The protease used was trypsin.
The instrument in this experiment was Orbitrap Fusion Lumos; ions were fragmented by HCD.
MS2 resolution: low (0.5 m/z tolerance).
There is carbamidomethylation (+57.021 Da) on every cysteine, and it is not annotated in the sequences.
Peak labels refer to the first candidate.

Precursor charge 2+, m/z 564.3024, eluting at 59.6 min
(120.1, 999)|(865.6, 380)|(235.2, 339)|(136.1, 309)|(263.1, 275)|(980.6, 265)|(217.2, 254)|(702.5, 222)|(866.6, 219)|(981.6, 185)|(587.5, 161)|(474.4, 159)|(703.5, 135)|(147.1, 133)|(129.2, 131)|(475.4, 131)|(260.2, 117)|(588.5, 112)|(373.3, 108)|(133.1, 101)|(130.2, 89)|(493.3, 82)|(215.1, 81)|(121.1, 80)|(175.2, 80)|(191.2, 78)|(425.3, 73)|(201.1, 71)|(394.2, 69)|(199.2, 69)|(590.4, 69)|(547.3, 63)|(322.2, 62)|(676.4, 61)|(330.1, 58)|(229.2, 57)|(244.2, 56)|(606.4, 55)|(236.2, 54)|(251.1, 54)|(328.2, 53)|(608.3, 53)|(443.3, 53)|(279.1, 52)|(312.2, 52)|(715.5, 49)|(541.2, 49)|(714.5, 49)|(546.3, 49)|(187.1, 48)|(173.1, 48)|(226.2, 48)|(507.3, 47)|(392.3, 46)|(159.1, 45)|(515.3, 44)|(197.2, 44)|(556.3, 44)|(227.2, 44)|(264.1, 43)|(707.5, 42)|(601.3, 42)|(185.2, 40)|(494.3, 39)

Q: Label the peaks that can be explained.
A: y7 865.6; a2 235.2; imm(Y) 136.1; b2 263.1; y8 980.6; y6 702.5; y7 13C 866.6; b8 981.6; y5 587.5; y4 474.4; y1 147.1; y1-H2O 129.2; y2 260.2; y3 373.3; b4 541.2

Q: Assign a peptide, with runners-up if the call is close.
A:
- FDYDITLLK [99%]

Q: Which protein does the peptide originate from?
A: Peptidase S1 domain-containing protein (A0A913XZD4), residues 126 to 134.

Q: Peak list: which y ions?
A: y1, y2, y3, y4, y5, y6, y7 and y8.

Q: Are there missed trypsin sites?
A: The peptide contains none.

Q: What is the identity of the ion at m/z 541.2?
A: Ion b4 is the peak at m/z 541.2: the first 4 residues (FDYD), charge 1+.